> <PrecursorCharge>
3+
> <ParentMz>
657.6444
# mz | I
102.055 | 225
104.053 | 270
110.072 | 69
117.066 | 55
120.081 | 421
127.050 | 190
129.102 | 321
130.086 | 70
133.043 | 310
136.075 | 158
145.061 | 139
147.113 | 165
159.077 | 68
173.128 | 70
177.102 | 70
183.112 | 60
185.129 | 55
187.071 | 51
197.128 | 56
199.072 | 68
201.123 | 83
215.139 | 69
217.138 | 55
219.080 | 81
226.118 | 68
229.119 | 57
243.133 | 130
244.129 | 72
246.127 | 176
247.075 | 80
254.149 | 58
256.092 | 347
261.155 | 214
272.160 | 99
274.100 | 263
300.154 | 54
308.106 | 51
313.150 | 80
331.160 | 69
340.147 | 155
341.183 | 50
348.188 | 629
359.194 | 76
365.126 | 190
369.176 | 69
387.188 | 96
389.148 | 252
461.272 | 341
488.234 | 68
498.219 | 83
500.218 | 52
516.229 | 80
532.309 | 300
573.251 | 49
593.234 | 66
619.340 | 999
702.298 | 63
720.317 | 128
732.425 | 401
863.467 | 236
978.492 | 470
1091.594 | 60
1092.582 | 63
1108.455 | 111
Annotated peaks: 147.11 (y1 +K); 261.16 (y2 +N); 348.19 (y3 +S); 461.27 (y4 +I); 532.31 (y5 +A); 619.34 (y6 +S); 732.43 (y7 +L); 863.47 (y8 +M); 978.49 (y9 +D); 145.06 (b2 +GS); 274.10 (b3 +E); 387.19 (b4 +L); 516.23 (b5 +E); 573.25 (b6 +G); 720.32 (b7 +F); 1108.46 (b10 +C(cam)ID); 129.10 (y1-H2O); 130.09 (y1-NH3); 244.13 (y2-NH3); 331.16 (y3-NH3); 127.05 (b2-H2O); 256.09 (b3-H2O); 369.18 (b4-H2O); 498.22 (b5-H2O); 117.07 (a2); 359.19 (a4); 488.23 (a5); 159.08 (SA internal); 173.13 (LS-CO internal); 183.11 (LS-H2O internal); 185.13 (AI internal); 187.07 (EG internal); 201.12 (LS internal); 215.14 (EL-CO internal); 219.08 (DM-CO internal); 229.12 (ID internal); 243.13 (EL internal); 247.08 (DM internal); 254.15 (LSA-H2O internal); 272.16 (LSA internal); 300.15 (LEG internal); 308.11 (FC(cam) internal); 365.13 (GFC(cam) internal); 389.15 (C(cam)ID internal); 102.06 (E immonium); 104.05 (M immonium); 120.08 (F immonium); 133.04 (C(cam) immonium)
Possible peptides:
1. GSELEGFC(cam)IDMLSAISNK, 99%
Modified residues: carbamidomethylation on C8; Molecular formula: C83H135N21O30S2; Mass error: -0.6 ppm; Matched intensity: 87%; Cleavages seen: 15 of 17; Neutral mass: 1969.911 Da; Order taken from the database: G1-S2, C8-I9

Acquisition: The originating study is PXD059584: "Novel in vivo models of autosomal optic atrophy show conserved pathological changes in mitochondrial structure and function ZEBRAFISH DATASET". The sample under study is from Danio rerio. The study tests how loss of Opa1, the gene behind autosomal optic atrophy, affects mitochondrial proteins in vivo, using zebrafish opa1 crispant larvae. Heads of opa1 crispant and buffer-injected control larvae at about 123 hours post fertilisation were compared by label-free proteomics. Conditions of this sample: material: larval heads. The protein sample was treated with trypsin for digestion. Recorded on Q Exactive. Fragments with a clear isotope pattern were recalculated as singly charged ions.